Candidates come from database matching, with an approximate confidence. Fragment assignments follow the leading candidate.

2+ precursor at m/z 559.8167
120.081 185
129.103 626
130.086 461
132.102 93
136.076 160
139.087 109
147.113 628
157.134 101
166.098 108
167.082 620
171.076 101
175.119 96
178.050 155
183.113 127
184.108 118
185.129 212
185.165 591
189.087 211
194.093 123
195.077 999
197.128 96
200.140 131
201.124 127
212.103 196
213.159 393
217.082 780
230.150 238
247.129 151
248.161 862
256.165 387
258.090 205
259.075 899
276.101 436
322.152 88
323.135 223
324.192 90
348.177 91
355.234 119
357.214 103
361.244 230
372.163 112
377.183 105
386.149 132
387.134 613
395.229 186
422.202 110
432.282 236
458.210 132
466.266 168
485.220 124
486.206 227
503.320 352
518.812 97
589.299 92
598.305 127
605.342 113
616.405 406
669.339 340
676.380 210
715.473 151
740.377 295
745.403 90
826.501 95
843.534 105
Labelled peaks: y1 +K = 147.113 | y2 +T = 248.161 | y3 +L = 361.244 | y4 +A = 432.282 | y5 +A = 503.320 | y6 +L = 616.405 | y7 +V = 715.473 | y8 +Q = 843.534 | b2 +QM[+15.9949] = 276.101 | y1-H2O = 129.103 | y1-NH3 = 130.086 | y2-H2O = 230.150 | y8-NH3 = 826.501 | b2-CH4SO = 212.103 | b2-H2O = 258.090 | b2-NH3 = 259.075 | b3-H2O = 386.149 | b3-NH3 = 387.134 | b4-H2O = 485.220 | b4-NH3 = 486.206 | b5-H2O = 598.305 | b6-H2O = 669.339 | b7-H2O = 740.377 | internal LA-CO = 157.134 | internal LA = 185.129 | internal VL-CO = 185.165 | internal VL = 213.159 | internal LAA = 256.165 | internal VLAA = 355.234 | internal AALT = 357.214
Best hit: QM[+15.9949]QVLAALTK (99%)
Mods: oxidation on M2
Elemental formula: C48H87N13O15S
Calculated monoisotopic mass: 1117.6165 Da
Mass error: +2.1 ppm
Cleavages seen: 8 of 9
From protein: methylaspartate ammonia-lyase (TDE_2235, Q73KI3)
Taxon: Treponema denticola

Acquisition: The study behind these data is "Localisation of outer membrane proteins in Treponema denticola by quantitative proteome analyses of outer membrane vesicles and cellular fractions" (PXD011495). Organism(s): Treponema denticola ATCC 35405. Experimental condition: strain: ATCC 35405. Proteins were proteolysed with trypsin. Instrument = Q Exactive; fragmentation = HCD.